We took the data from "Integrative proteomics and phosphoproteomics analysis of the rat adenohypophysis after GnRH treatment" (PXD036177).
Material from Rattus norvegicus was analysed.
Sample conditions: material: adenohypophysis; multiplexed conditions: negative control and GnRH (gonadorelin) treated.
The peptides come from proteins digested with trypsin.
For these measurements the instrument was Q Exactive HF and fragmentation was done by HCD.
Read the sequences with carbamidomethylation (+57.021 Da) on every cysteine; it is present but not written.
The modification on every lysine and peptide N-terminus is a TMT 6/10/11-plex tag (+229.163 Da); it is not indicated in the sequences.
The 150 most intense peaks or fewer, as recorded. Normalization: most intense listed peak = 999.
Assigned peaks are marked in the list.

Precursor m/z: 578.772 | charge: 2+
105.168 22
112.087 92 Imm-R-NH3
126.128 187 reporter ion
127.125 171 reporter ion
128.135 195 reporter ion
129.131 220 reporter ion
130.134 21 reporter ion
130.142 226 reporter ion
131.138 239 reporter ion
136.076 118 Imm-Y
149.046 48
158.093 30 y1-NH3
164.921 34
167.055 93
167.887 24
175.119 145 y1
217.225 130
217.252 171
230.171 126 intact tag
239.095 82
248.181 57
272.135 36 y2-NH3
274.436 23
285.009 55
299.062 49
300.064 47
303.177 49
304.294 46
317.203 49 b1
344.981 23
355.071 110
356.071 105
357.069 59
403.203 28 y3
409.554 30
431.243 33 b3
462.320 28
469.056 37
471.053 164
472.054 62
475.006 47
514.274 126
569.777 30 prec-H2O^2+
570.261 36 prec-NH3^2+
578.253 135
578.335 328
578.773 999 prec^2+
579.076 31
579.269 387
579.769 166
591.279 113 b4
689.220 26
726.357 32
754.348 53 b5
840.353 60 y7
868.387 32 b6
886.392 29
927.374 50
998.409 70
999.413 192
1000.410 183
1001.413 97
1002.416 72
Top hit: SGGCYNNR
Match probability: 99%
Modifications: only the fixed ones; Calculated mass: 1155.5294 Da; Explained intensity: 48%; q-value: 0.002; Source protein: Calpain-6 (Capn6, O88501); Species: Rattus norvegicus; Stretches of unproven order: none